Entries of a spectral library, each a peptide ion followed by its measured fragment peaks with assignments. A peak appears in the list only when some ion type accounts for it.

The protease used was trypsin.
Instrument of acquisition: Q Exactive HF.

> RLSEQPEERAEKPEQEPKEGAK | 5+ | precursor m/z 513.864
1. {129.102, 100} "y1-H2O"
2. {130.086, 17} "y1-NH3"
3. {147.112, 21} "y1"
4. {200.140, 5} "y2-H2O"
5. {218.149, 12} "y2"
6. {270.191, 12} "b2"
7. {275.170, 16} "y3"
8. {329.229, 6} "a3"
9. {339.212, 6} "b3-H2O"
10. {357.223, 14} "b3"
11. {404.213, 14} "y4"
12. {412.220, 5} "PKEG internal"
13. {458.271, 17} "a4"
14. {483.256, 6} "KPEQ internal"
15. {486.266, 43} "b4"
16. {556.779, 5} "y10(2+)"
17. {614.322, 11} "b5"
18. {629.359, 20} "y6"
19. {663.320, 7} "b11(2+)"
20. {840.413, 16} "b7"
Posterior probability: 99%